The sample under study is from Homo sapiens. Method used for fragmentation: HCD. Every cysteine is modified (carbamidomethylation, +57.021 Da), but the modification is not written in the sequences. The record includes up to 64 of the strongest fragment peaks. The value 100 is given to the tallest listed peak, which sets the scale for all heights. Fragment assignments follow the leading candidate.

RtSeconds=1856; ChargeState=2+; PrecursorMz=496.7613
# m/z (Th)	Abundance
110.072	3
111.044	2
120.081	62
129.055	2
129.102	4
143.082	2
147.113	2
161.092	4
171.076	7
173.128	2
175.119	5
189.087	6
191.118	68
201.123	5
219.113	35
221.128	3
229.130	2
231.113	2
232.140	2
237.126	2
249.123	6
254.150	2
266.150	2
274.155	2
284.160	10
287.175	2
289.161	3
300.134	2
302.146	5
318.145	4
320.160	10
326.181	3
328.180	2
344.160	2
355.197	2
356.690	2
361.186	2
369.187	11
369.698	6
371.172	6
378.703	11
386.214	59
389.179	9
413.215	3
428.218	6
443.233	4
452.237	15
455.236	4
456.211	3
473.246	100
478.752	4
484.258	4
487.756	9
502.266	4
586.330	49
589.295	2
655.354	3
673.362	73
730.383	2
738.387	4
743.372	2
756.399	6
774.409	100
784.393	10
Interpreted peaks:
120.081,imm F
161.092,int(TS-CO)
171.076,int(TS-H2O)
173.128,int(SL-CO)
175.119,y1
189.087,int(TS)
191.118,a2
201.123,int(SL)
219.113,b2
221.128,int(FT-CO)
231.113,int(FT-H2O)
232.140,y2
237.126,y5++
249.123,int(FT)
289.161,y3
302.146,b3-H2O
320.160,b3
328.180,y7-H2O++
355.197,int(LSPG)
369.187,y4-NH3
378.703,y8-H2O++
386.214,y4
389.179,b4-H2O
452.237,y9-H2O++
455.236,y5-H2O
473.246,y5
487.756,parent-H2O++
502.266,b5-H2O
586.330,y6
589.295,b6-H2O
655.354,y7-H2O
673.362,y7
743.372,b8-H2O
756.399,y8-H2O
774.409,y8
Potential peptides:
1. AFTSLSPGGR (prob. 99%)
Elemental formula: C43H69N13O14 | Error: -0.7 ppm | Bonds covered: 8 of 9 | Neutral mass: 991.508 Da | Order not shown by the fragments: A1-F2